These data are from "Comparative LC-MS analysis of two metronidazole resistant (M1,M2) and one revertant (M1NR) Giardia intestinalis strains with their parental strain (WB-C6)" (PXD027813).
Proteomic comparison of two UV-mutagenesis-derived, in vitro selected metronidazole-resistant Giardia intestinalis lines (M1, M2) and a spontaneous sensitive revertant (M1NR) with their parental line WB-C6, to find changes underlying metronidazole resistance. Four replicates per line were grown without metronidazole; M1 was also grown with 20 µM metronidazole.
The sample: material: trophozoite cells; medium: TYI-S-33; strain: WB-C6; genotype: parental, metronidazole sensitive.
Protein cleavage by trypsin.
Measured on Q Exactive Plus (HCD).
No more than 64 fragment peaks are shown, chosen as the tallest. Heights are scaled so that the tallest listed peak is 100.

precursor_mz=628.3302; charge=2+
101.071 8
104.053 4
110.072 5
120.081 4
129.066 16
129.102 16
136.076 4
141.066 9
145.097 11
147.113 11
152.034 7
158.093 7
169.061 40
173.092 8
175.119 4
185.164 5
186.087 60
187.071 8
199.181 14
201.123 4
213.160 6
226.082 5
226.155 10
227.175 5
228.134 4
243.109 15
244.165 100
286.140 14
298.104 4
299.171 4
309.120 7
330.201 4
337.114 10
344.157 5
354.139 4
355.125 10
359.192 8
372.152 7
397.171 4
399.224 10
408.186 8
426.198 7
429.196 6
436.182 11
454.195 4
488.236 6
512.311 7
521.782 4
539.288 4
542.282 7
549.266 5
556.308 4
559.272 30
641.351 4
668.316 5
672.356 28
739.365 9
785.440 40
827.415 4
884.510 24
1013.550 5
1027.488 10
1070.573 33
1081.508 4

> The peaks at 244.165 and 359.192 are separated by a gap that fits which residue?
The separation is 115.027, consistent with aspartate (D) at residue mass 115.027.

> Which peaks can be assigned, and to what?
101.071 immonium Q
129.102 y1-H2O
147.113 y1
158.093 a2
169.061 b2-NH3
185.164 internal VL-CO
186.087 b2
187.071 internal GE
199.181 internal LI-CO
213.160 internal VL
226.082 b3-NH3
226.155 y2-H2O
227.175 internal LI
243.109 b3
244.165 y2
286.140 internal GEV
344.157 a4
354.139 b4-H2O
355.125 b4-NH3
359.192 y3
372.152 b4
399.224 internal GEVL
429.196 internal IAED
454.195 b5-NH3
488.236 y4
559.272 y5
672.356 y6
785.440 y7
884.510 y8
1013.550 y9
1070.573 y10

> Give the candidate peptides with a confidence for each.
GQGEVLIAEDPK
Est. probability: 99%

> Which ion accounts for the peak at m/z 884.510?
Assignment for m/z 884.510: y8, i.e. the last 8 residues (VLIAEDPK), charge 1+.

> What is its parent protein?
RAN binding protein 1 (GL50803_0016969, A8B911, Giardia intestinalis), residues 38 to 49.

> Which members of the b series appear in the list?
b2, b3 and b4.

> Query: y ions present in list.
y1, y2, y3, y4, y5, y6, y7, y8, y9 and y10.